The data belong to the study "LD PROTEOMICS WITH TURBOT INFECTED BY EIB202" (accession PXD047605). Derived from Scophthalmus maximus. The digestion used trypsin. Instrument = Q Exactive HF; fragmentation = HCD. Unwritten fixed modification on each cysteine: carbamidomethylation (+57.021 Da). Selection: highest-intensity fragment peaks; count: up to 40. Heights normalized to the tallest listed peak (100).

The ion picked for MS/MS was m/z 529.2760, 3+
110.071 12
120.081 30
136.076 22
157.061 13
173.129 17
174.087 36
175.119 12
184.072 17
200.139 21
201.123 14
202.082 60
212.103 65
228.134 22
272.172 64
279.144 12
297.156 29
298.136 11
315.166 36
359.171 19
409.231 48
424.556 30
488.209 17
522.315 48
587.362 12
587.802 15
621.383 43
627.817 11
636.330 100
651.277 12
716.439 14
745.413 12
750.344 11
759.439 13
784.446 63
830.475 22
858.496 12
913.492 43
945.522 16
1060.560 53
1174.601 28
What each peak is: {"y1 +R": 175.119, "y2 +P": 272.172, "y3 +H": 409.231, "y4 +L": 522.315, "y5 +V": 621.383, "y6 +Y": 784.446, "y7 +E": 913.492, "y8 +F": 1060.560, "y9 +N": 1174.601, "y9++": 587.802, "y10++ +P": 636.330, "y10+++": 424.556, "b2 +NS": 202.082, "b3 +L": 315.166, "y10-NH3++": 627.817, "b2-H2O": 184.072, "b3-H2O": 297.156, "b3-NH3": 298.136, "a2": 174.087, "int(SL-CO)": 173.129, "int(SL)": 201.123, "int(PN)": 212.103, "int(PNF)": 359.171, "int(PNFEY)": 651.277, "int(PNFEYV)": 750.344, "imm. H": 110.071, "imm. F": 120.081, "imm. Y": 136.076}
Suggested sequence: NSLPNFEYVLHPR
Confidence: firm
Formula: C73H108N20O20
Theoretical neutral mass: 1584.8049 Da
Mass error: +0.8 ppm
Intensity explained: 84%
Backbone bonds with an ion: 11 of 12